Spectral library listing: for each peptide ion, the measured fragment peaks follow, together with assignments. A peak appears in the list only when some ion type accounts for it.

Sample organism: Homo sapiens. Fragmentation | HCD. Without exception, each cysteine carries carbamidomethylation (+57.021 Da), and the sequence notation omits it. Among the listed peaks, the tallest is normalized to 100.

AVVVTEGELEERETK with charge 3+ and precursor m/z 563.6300
129.102 14 y1-18
130.086 9 y1-17
143.118 90 a2
147.113 9 y1
171.112 63 b2
171.149 34 int. VV-28
173.128 12 int. VT-28
199.143 22 int. VV
201.123 10 int. VT
203.103 9 int. TE-28
231.097 10 int. TE
248.160 14 y2
270.180 21 b3
533.303 9 y4
545.772 21 y9^2+
601.789 6 y10-17^2+
610.295 17 y10^2+
651.815 8 y11-18^2+
660.816 93 y11^2+
662.347 18 y5
701.346 11 y12-18^2+
710.349 74 y12^2+
750.880 5 y13-18^2+
759.884 100 y13^2+
791.386 15 y6
904.474 17 y7
1033.524 4 y8
1090.528 30 y9
1219.581 11 y10
1320.640 17 y11
Conf.: 90%

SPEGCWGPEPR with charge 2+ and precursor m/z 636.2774
102.055 18 imm E
133.043 8 imm C(cam)
157.097 65 a2
158.092 3 y1-17
159.091 7 imm W
167.081 4 b2-18
175.119 24 y1
185.092 55 b2
199.108 17 int. PE-28
218.060 3 int. GC
227.103 25 int. PE
255.145 15 y2-17
272.172 100 y2
284.123 12 int. PEG
286.140 3 a3
296.124 20 b3-18
314.135 21 b3
329.089 6 int. EGC-18
347.104 4 int. EGC
353.149 5 b4-18
371.155 7 b4
444.154 7 int. PEGC
498.268 32 y4
503.193 5 a5
531.187 7 b5
537.284 4 y5-18
538.261 5 y5-17
555.290 83 y5
592.762 37 y10^2+
627.270 4 p-18^2+
630.233 3 int. PEGCW
689.271 7 a6
717.271 4 b6
741.368 62 y6
901.398 22 y7
958.420 89 y8
1000.377 3 b9
1069.453 9 y9-18
1087.463 57 y9
Conf.: 99%

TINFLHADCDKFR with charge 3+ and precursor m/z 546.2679
120.081 10 imm F
175.119 8 y1
187.144 100 a2
209.103 5 int. HA
215.138 13 b2
228.134 2 int. IN
234.123 18 int. NF-28
251.149 6 int. LH
262.118 12 int. NF
322.187 4 y2
363.173 1 y5^2+
375.201 8 int. INF
398.216 2 int. FLH
450.282 9 y3
456.203 1 y7^2+
512.263 5 int. NFLH
515.727 2 y8-18^2+
524.734 43 y8^2+
581.276 15 y9^2+
654.808 7 y10^2+
703.317 9 y11-17^2+
711.832 40 y11^2+
725.338 12 y5
759.376 1 y12-18^2+
768.368 2 y12^2+
840.367 11 y6
894.376 1 y7-17
911.401 29 y7
1048.461 25 y8
1161.541 6 y9
Conf.: 99%

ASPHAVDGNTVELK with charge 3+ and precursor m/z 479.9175
102.055 17 imm E
110.072 38 imm H
129.102 92 y1-18
130.086 47 y1-17
131.082 74 a2
143.118 47 int. AV-28
147.113 97 y1
159.077 66 b2
171.113 15 int. AV
173.129 73 int. TV-28
183.114 10 int. TV-18
201.124 36 int. TV
207.124 12 int. PH-28
209.104 18 int. HA
229.120 13 int. VE
235.119 100 int. PH
260.197 53 y2
306.156 19 int. PHA
371.230 39 y3-18
389.241 26 y3
393.188 13 b4
405.227 12 int. PHAV
464.226 19 b5
488.309 33 y4
520.253 17 int. PHAVD
583.301 14 y11-17^2+
589.360 25 y5
591.809 16 y11^2+
631.823 16 y12-17^2+
640.334 12 y12^2+
703.393 9 y6
743.391 10 y7-17
760.421 14 y7
858.421 10 y8-17
875.442 12 y8
1045.557 15 y10
Conf.: 99%

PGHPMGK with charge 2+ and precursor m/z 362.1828
70.066 100 imm P
84.081 53 imm K-17
101.108 4 imm K
110.072 74 imm H
127.087 8 a2
129.102 51 y1-18
130.086 19 y1-17
147.113 23 y1
155.082 16 b2
186.124 10 y2-18
195.088 6 int. GH
201.105 4 int. PM-28
204.134 33 y2
229.100 3 int. PM
235.118 4 int. HP
264.145 5 a3
285.147 29 y5^2+
292.140 36 b3
313.657 12 y6^2+
335.176 9 y3
353.178 7 p-18^2+
389.192 5 b4
414.216 5 y4-18
423.182 6 int. GHPM
432.228 71 y4
492.243 3 a5
520.235 8 b5
569.289 7 y5
577.258 7 b6
626.308 30 y6
Conf.: 90%